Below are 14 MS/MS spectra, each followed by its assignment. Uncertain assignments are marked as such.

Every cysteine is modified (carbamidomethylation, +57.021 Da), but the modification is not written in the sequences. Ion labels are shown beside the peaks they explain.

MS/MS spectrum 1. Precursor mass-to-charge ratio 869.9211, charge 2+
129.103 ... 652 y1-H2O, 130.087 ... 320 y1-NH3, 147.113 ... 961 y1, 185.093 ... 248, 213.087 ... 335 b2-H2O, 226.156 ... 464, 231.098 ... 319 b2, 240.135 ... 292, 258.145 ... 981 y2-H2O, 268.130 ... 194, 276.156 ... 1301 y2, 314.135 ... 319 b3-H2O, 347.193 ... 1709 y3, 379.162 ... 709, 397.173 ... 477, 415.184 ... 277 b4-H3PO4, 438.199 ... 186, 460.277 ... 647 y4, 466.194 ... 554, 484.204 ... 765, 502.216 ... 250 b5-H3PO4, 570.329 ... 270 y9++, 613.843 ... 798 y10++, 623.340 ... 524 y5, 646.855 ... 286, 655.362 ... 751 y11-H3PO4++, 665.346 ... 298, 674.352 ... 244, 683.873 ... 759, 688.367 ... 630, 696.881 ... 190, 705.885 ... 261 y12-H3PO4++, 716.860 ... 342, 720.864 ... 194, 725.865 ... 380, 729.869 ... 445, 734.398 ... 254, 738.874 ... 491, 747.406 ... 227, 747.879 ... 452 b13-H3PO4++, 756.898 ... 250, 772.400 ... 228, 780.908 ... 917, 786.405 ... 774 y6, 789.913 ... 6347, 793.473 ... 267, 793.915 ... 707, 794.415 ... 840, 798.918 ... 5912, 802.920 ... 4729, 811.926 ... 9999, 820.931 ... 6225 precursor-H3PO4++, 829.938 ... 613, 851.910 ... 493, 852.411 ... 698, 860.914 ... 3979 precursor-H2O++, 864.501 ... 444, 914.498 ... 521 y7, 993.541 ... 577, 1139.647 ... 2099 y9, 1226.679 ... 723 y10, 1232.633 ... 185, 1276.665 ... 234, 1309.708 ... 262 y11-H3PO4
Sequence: ETTT[Phospho]SPKKYYLAEK
Estimated probability: 0.90
Close rivals: ETT[Phospho]TSPKKYYLAEK [0.05]
The site of the modification is ambiguous.
Calculated monoisotopic mass: 1737.8226 Da; Backbone bonds with an ion: 10 of 13

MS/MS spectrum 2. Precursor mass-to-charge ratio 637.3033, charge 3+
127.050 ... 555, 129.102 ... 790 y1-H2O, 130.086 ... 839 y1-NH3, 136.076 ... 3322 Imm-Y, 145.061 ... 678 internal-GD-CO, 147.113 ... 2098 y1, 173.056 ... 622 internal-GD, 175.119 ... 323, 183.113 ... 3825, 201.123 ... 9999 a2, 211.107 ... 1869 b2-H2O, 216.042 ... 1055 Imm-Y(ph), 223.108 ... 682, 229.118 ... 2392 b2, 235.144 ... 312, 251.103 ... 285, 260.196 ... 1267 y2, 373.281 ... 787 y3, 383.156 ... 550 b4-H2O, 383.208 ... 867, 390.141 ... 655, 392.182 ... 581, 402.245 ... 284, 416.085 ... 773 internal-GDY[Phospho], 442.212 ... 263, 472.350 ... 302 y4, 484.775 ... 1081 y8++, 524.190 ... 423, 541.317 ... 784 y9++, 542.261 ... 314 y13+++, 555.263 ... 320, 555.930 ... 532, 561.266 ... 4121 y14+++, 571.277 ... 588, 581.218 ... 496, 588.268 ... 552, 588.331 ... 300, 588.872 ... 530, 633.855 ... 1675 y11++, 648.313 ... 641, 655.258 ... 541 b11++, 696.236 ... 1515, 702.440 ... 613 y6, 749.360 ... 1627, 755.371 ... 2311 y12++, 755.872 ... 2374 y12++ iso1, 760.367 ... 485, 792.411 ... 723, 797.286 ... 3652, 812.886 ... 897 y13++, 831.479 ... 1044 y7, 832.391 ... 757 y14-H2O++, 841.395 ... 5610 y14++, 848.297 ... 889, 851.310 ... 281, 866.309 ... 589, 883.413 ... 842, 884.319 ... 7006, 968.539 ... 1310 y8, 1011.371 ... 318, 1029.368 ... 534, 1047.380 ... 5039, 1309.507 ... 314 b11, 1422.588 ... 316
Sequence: EVGDY[Phospho]GQLHETEVLLK
Estimated probability: 0.99
Calculated monoisotopic mass: 1908.8870 Da; Backbone bonds with an ion: 13 of 15

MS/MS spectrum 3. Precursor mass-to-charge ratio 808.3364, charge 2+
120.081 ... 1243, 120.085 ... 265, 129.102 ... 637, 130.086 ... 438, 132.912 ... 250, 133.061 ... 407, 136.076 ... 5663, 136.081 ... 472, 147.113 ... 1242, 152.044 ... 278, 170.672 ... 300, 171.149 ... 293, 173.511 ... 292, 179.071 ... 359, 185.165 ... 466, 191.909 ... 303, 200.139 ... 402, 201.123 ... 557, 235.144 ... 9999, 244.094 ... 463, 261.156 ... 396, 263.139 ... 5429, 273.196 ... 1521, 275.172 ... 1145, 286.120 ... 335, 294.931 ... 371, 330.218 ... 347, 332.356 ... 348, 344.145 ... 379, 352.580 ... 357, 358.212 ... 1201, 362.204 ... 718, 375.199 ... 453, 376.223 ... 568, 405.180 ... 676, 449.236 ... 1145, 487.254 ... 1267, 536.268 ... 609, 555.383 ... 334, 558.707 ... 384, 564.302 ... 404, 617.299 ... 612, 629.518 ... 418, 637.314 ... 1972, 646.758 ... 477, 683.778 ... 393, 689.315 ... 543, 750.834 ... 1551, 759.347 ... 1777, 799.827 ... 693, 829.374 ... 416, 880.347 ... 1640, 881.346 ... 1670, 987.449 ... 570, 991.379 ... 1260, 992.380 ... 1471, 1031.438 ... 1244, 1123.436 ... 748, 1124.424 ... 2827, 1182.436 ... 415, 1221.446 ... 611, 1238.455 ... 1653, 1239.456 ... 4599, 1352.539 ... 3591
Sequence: none found

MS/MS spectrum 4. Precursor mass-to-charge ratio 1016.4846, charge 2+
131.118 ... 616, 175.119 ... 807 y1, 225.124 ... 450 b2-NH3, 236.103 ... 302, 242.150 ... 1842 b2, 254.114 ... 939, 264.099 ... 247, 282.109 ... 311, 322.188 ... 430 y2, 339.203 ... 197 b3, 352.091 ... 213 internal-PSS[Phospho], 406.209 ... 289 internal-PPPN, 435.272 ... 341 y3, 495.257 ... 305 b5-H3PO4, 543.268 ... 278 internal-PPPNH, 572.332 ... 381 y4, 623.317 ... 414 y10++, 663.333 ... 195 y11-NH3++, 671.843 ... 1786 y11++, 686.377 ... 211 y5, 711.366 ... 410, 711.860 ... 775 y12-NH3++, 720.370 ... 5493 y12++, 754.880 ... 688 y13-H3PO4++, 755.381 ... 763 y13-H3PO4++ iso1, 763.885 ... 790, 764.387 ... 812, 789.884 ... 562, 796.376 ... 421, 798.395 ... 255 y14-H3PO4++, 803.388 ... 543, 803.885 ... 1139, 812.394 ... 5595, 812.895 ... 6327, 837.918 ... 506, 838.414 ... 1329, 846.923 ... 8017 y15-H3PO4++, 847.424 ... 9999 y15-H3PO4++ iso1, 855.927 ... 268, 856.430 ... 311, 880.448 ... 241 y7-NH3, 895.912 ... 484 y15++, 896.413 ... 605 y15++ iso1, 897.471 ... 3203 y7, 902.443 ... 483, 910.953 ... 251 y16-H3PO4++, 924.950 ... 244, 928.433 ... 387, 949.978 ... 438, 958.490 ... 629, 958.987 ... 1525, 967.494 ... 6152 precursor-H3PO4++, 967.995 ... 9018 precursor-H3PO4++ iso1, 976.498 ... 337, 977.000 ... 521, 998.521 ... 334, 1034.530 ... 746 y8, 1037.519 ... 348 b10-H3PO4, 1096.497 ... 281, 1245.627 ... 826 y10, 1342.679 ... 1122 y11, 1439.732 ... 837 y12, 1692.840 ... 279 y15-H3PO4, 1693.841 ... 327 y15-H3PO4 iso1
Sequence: IQPSS[Phospho]PPPNHPNNHLFR
Estimated probability: 0.80
Close rivals: IQPS[Phospho]SPPPNHPNNHLFR [0.15]
The site of the modification is ambiguous.

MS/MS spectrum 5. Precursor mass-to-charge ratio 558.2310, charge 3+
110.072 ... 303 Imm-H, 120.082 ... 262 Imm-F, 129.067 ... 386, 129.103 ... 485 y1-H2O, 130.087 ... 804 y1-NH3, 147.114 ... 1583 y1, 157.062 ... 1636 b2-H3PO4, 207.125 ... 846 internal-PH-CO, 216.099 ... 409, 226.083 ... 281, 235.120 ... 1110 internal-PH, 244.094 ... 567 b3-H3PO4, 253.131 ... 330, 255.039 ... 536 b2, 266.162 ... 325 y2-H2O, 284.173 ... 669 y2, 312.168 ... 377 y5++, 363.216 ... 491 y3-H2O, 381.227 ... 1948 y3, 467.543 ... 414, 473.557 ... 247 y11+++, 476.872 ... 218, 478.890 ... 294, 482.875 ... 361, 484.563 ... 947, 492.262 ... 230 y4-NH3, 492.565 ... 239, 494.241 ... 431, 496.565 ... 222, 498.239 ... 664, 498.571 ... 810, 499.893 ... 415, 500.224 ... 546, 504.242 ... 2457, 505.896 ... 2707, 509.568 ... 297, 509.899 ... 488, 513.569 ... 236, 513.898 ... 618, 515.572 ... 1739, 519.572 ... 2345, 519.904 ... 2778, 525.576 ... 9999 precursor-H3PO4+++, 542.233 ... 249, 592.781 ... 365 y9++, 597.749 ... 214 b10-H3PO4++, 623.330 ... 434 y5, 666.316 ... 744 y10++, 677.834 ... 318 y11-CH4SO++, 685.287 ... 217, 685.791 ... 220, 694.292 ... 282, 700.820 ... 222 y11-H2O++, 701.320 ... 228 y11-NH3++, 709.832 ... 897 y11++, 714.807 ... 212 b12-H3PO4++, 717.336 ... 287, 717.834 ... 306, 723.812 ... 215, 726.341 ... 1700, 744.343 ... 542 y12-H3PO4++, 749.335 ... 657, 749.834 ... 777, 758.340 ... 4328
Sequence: SS[Phospho]SFREM[Oxidation]ENQPHK
Estimated probability: 0.85
Close rivals: S[Phospho]SSFREM[Oxidation]ENQPHK [0.10]; SSS[Phospho]FREM[Oxidation]ENQPHK [0.05]
The site of the modification is ambiguous.
Calculated monoisotopic mass: 1671.6712 Da; Backbone bonds with an ion: 7 of 12

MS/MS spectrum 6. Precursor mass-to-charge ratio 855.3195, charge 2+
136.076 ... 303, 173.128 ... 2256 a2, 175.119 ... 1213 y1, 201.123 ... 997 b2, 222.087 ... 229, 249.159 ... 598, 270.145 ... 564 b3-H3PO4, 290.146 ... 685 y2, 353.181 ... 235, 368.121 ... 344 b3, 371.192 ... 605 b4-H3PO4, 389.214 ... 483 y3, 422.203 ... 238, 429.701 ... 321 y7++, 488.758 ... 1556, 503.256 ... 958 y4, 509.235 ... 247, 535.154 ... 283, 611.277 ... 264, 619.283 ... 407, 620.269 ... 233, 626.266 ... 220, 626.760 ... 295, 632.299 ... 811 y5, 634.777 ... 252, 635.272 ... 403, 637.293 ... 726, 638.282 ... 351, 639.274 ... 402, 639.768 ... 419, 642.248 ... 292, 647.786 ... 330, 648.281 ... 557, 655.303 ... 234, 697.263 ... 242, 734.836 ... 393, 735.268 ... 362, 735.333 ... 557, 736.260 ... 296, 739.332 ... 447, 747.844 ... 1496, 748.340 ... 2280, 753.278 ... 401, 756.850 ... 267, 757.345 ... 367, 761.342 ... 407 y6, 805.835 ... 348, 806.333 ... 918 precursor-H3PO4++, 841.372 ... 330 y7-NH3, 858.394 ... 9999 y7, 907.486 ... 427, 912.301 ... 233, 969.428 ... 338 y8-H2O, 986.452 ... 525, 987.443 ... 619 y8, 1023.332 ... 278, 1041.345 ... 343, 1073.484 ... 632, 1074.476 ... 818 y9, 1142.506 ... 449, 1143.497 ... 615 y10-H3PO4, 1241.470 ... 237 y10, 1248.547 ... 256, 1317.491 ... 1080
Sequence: TVS[Phospho]TS[Phospho]SQ[Deamidated]PEENVDR
Estimated probability: 0.75
Close rivals: T[Phospho]VSTS[Phospho]SQ[Deamidated]PEENVDR [0.10]; TVS[Phospho]TS[Phospho]SQPEENVDR as its M+1 isotope [0.05]

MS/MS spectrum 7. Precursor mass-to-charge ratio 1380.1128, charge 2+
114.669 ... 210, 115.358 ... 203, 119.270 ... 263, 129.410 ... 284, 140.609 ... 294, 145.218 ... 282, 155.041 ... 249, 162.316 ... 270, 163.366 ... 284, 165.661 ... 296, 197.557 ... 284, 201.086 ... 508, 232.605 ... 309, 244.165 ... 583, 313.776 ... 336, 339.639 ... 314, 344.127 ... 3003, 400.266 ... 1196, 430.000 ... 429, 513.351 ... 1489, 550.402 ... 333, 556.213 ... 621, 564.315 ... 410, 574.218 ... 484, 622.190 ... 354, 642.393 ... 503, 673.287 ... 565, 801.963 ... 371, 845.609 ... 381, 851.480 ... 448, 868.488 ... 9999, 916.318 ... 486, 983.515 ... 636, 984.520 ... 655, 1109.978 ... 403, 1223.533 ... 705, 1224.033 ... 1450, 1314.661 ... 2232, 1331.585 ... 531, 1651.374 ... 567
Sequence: not identified

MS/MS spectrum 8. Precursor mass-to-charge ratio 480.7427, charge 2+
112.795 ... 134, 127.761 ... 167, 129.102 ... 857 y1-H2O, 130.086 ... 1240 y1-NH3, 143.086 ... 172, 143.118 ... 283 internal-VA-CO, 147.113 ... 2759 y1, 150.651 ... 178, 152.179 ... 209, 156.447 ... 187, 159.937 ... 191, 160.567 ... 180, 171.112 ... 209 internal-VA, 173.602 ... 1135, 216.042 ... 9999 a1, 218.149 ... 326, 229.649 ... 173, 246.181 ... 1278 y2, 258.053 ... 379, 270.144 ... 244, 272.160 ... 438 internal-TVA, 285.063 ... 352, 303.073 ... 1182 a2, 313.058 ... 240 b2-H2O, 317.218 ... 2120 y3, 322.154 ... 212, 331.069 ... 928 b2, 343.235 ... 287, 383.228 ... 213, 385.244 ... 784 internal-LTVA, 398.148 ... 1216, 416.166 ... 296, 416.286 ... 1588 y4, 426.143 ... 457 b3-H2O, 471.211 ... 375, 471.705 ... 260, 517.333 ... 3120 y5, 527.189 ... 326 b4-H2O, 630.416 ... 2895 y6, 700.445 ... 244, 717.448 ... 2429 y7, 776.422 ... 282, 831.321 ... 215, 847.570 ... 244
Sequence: Y[Phospho]SLTVAVK
Estimated probability: 0.99
Calculated monoisotopic mass: 959.4729 Da; Backbone bonds with an ion: 7 of 7

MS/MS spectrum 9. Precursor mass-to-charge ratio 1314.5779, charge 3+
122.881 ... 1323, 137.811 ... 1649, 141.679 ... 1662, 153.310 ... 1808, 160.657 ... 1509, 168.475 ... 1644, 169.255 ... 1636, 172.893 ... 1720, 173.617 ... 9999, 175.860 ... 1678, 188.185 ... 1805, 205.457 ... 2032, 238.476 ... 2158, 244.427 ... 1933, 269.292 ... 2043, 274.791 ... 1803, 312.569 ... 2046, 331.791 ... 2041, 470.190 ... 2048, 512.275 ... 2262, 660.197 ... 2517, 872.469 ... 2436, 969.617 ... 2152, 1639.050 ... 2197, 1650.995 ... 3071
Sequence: unassigned

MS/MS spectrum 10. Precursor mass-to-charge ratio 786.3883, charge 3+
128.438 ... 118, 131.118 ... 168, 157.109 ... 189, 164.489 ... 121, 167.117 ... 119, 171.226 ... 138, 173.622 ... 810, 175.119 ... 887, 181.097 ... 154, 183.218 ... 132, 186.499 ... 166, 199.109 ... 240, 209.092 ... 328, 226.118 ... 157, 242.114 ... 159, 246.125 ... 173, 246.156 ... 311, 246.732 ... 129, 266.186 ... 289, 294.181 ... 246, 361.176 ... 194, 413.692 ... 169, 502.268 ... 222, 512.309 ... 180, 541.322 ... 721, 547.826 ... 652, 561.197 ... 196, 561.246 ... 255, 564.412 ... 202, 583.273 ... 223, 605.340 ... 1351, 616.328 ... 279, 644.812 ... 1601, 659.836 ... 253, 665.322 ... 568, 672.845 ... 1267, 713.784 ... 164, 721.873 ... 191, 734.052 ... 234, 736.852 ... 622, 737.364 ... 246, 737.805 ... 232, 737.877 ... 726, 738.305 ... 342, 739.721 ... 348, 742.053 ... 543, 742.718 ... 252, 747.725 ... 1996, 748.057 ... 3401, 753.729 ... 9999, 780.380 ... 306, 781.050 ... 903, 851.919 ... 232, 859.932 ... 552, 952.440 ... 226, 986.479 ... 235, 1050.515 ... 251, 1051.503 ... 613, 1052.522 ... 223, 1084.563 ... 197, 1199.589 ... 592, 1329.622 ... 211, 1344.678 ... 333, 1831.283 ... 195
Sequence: no peptide assigned

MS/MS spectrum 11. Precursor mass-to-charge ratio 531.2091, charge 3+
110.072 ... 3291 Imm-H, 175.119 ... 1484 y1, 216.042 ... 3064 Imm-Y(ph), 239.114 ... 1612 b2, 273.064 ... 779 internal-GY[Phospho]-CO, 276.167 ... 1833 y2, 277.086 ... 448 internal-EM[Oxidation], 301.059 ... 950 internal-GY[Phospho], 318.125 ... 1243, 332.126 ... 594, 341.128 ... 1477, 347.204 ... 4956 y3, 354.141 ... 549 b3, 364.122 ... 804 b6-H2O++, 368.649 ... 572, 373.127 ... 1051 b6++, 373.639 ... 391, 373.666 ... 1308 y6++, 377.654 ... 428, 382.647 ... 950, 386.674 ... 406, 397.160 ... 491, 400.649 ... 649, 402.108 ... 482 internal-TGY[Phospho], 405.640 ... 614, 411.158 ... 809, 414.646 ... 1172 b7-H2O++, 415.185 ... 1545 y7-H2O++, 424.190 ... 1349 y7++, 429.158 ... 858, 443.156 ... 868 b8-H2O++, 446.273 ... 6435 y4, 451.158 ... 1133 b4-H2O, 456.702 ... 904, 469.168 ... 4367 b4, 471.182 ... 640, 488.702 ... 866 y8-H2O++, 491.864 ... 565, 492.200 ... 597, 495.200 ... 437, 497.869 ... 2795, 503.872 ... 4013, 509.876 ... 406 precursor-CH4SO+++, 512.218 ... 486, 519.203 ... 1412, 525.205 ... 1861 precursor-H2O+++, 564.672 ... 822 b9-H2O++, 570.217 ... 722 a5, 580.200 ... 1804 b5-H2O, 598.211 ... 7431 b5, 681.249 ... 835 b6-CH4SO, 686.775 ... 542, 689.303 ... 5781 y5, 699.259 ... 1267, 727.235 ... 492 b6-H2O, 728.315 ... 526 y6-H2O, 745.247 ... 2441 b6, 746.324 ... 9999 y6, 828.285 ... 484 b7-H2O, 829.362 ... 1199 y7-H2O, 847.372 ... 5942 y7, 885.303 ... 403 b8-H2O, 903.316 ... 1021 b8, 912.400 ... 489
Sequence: HTDDEM[Oxidation]TGY[Phospho]VATR
Estimated probability: 0.99
Calculated monoisotopic mass: 1590.6022 Da; Backbone bonds with an ion: 11 of 12

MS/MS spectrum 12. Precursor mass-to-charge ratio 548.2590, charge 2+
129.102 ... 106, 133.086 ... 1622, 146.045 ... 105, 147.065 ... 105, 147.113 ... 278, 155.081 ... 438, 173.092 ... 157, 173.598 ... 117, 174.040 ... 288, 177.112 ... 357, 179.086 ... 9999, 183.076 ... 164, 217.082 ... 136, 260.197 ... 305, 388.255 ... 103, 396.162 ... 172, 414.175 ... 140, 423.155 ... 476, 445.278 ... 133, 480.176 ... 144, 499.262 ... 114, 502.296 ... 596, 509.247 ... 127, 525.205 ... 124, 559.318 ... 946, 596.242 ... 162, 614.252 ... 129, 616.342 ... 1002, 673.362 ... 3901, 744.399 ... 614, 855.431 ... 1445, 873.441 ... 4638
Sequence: unidentified

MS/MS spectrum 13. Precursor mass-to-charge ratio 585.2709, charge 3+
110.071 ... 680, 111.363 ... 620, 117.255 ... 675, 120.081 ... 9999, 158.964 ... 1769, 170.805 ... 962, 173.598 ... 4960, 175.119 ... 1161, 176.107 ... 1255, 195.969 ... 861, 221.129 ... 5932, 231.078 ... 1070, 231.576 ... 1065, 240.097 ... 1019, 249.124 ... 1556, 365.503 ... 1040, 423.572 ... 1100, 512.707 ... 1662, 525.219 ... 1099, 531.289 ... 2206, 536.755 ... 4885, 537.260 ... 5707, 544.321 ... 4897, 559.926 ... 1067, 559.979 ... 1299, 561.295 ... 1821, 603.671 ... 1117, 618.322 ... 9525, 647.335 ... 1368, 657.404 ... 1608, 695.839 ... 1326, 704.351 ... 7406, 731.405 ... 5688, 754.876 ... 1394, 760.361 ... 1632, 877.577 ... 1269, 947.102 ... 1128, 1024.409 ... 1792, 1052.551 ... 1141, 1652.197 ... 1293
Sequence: no reliable match

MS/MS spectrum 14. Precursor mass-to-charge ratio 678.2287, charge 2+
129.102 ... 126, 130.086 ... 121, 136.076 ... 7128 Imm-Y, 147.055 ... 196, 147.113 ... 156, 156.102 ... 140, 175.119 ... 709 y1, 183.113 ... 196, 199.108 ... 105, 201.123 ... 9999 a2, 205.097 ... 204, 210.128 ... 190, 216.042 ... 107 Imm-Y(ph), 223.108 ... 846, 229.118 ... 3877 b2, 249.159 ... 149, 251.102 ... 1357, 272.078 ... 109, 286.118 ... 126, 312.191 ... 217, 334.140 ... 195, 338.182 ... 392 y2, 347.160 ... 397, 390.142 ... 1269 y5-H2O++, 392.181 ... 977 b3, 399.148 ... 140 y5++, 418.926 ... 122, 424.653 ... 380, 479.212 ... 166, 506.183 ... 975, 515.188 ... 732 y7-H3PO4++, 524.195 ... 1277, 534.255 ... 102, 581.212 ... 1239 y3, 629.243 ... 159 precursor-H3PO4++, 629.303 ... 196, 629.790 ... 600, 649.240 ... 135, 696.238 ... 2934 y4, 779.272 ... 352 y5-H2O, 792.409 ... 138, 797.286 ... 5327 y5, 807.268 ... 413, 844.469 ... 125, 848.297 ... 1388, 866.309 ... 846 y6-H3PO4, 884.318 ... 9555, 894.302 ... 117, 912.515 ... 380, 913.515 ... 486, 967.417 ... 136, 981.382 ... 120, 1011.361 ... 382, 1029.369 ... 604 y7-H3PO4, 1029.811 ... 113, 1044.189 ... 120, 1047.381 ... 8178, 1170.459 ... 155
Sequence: DIYS[Phospho]TDY[Phospho]YR
Estimated probability: 0.80

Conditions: The peptides are synthetic standards.